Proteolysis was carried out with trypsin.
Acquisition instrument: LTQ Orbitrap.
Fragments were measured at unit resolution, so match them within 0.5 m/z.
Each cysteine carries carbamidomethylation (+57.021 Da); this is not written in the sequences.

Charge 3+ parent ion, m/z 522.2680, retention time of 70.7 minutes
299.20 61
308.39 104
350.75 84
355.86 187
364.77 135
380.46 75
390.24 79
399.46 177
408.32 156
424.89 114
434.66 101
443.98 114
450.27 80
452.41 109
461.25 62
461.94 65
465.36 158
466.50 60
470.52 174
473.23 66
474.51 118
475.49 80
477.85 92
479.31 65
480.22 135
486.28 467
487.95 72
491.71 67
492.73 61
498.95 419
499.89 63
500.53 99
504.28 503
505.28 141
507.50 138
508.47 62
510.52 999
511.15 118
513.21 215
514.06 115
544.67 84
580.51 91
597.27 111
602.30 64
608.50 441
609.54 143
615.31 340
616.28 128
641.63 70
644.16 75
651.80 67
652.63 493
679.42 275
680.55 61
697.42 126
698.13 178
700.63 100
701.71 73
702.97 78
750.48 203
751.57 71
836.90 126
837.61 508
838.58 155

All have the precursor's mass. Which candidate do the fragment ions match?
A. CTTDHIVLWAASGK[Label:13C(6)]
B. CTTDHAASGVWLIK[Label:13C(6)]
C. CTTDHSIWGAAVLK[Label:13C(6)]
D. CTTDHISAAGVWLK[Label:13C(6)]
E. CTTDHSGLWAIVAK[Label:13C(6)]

The answer is D, CTTDHISAAGVWLK[Label:13C(6)].

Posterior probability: 99%
Peaks accounted for:
308.39: b5^2+
364.77: b6^2+
408.32: b7^2+
443.98: b8^2+
450.27: a4
452.41: y3
479.31: b9^2+
498.95: b10-18^2+
544.67: y10^2+
597.27: b5-18
608.50: y5
609.54: y5 isotope
615.31: b5
616.28: b5 isotope
652.63: y12^2+
679.42: y6
680.55: y6 isotope
702.97: y13^2+
750.48: y7
751.57: y7 isotope
837.61: y8
838.58: y8 isotope